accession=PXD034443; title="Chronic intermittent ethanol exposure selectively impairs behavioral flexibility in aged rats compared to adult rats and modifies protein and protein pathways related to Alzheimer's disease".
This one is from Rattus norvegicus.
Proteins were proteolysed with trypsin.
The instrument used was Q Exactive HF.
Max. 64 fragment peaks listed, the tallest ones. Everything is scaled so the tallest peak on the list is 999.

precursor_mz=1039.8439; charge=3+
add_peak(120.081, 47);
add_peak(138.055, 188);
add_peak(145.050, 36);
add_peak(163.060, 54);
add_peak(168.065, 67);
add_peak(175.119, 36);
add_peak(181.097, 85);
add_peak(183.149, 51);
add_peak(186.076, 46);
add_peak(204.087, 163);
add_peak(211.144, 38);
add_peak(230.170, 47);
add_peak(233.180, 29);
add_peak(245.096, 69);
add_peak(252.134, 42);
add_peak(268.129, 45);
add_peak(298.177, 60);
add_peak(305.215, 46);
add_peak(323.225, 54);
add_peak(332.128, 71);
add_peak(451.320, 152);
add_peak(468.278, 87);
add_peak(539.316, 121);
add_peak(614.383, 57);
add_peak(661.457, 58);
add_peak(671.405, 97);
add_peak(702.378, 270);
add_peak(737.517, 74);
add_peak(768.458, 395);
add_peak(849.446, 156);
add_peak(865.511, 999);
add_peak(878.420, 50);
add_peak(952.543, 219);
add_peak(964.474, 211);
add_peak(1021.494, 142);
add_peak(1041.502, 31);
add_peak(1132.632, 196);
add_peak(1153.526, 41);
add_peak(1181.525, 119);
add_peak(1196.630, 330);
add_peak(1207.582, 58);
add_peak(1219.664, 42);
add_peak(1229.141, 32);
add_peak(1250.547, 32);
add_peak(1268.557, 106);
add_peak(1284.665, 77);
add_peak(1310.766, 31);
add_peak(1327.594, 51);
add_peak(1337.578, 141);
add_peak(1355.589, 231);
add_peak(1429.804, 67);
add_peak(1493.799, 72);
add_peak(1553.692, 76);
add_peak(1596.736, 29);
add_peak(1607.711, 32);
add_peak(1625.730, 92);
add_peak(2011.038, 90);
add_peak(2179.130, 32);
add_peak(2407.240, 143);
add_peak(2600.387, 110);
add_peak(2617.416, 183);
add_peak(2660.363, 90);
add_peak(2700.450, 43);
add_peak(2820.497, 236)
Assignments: 865.511 y5, 768.458 y4, 1196.630 y8, 702.378 b3, 1355.589 b9, 952.543 y6, 964.474 b5, 1132.632 y8-CH4SO, 849.446 b4, 451.320 y1, 1021.494 b6, 1337.578 b9-H2O, 539.316 b2, 1181.525 b7, 1268.557 b8, 671.405 y3, 468.278 b1, 1553.692 b11, 1493.799 y11, 332.128 int. SPM[Oxidation], 245.096 int. PM[Oxidation], 1429.804 y11-CH4SO, 298.177 int. PLS, 614.383 y2, 183.149 int. PL-CO, 1327.594 a9, 120.081 imm. F, 305.215 whole tag, 1219.664 y9-CH4SO, 252.134 int. PPG, 1153.526 a7, 211.144 int. PL, 1250.547 b8-H2O, 1607.711 b12-NH3
Ranked matches:
* [TMTpro]-YAYFN[Deamidated]GC[Carbamidomethyl]SSPTAPLSPM[Oxidation]SPPGYK[TMTpro] (0.90)
* [TMTpro]-YAYFN[Deamidated]GC[Carbamidomethyl]SSPTAPLSP[Oxidation]MSPPGYK[TMTpro] (0.10)
The fragments leave the site open.
Modified residues: a TMTpro tag on the N-terminus, deamidation on N5, carbamidomethylation on C7, oxidation on M17 and a TMTpro tag on K23 | Chemical formula: C129[13C]14H211N27[15N]4O42S2 | Intensity explained: 68% | Cleavages seen: 18 of 22 | Observed mass: 3116.510 Da